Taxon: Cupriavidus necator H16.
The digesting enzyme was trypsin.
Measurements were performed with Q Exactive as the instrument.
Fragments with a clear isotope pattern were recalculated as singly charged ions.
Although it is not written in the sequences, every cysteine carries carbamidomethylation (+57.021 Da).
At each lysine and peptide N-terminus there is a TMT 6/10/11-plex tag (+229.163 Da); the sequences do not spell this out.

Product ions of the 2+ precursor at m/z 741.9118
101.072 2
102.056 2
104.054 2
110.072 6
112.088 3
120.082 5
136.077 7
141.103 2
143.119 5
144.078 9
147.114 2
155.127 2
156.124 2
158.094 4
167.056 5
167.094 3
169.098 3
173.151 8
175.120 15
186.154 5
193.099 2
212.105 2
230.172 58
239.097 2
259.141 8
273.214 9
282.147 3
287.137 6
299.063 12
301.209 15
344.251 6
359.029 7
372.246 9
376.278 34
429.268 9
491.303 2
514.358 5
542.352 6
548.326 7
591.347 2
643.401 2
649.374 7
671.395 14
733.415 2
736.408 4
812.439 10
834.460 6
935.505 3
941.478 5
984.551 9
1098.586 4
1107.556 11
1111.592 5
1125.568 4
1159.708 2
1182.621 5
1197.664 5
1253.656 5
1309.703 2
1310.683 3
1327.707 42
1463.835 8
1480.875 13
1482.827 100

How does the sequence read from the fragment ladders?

Taking the precursor at m/z 741.9118 with its charge of 2+, we get a neutral mass of 1481.809 Da.

Reading from the C-terminal end, the y series starts at water plus a proton (19.018):
y1 376.278: +357.260 = K(+229.16)
y2 491.303: +115.025 = D
y3 548.326: +57.023 = G
y4 649.374: +101.048 = T
y5 812.439: +163.065 = Y
y6 941.478: +129.039 = E
y8 1111.592: +170.114 = a gap that fits A + V, or G + L/I (order open)
y9 1182.621: +71.029 = A
Subtracting the last y ion from MH+: 300.20 = A with the terminal +229.16

b series from the N-terminal end, starting value H+ (1.007):
b1 301.209: +300.202 = A with the terminal +229.16
b2 372.246: +71.037 = A
b3 429.268: +57.022 = G
b4 542.352: +113.084 = L/I
b5 671.395: +129.043 = E
b6 834.460: +163.065 = Y
b7 935.505: +101.045 = T
b9 1107.556: +172.051 = a gap that fits D + G (order open)
From the end of the b ladder to the whole peptide (MH+, less water): 357.25 = K(+229.16)

AAGLEYTGDK is the matched peptide, and its calculated mass is 1481.813 Da. The ladders do not distinguish L from I.

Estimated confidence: 0.99
Annotated peaks:
102.056 → imm. E
136.077 → imm. Y
230.172 → tag ion
273.214 → a1
301.209 → b1
344.251 → a2
372.246 → b2
376.278 → y1
429.268 → b3
491.303 → y2
514.358 → a4
542.352 → b4
548.326 → y3
643.401 → a5
649.374 → y4
671.395 → b5
812.439 → y5
834.460 → b6
935.505 → b7
941.478 → y6
1107.556 → b9
1111.592 → y8
1182.621 → y9
1482.827 → parent